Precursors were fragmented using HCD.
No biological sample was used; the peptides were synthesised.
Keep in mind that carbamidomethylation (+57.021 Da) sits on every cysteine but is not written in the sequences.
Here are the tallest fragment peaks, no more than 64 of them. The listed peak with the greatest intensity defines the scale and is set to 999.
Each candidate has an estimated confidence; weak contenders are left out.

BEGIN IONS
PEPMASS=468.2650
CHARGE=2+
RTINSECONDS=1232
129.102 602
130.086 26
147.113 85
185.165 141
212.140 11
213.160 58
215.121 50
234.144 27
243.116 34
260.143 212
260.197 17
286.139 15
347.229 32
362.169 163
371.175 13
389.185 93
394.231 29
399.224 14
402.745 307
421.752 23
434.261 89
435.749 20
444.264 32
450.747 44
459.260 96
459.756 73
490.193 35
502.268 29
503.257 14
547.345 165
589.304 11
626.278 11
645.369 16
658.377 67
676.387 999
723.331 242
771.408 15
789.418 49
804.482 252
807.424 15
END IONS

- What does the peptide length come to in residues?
  Residue count: 8.

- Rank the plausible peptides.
  * MKELSSLK (prob. 99%)

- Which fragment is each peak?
  * 676.387 = y6
* 129.102 = y1-H2O
* 402.745 = y7^2
* 804.482 = y7
* 260.143 = b2
* 547.345 = y5
* 459.260 = precursor-H2O^2
* 389.185 = b3
* 434.261 = y4
* 147.113 = y1
* 459.756 = precursor-NH3^2
* 658.377 = y6-H2O
* 789.418 = b7
* 243.116 = b2-NH3
* 347.229 = y3
* 394.231 = y7-NH3^2
* 502.268 = b4
* 130.086 = y1-NH3
* 260.197 = y2
* 771.408 = b7-H2O
* 371.175 = b3-H2O
* 589.304 = b5

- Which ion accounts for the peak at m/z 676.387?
  The signal at m/z 676.387 is annotated y6: the last 6 residues (ELSSLK), charge 1+.

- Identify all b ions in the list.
  b2, b3, b4, b5 and b7.

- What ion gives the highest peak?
  The signal at m/z 676.387 is annotated y6: the last 6 residues (ELSSLK), charge 1+.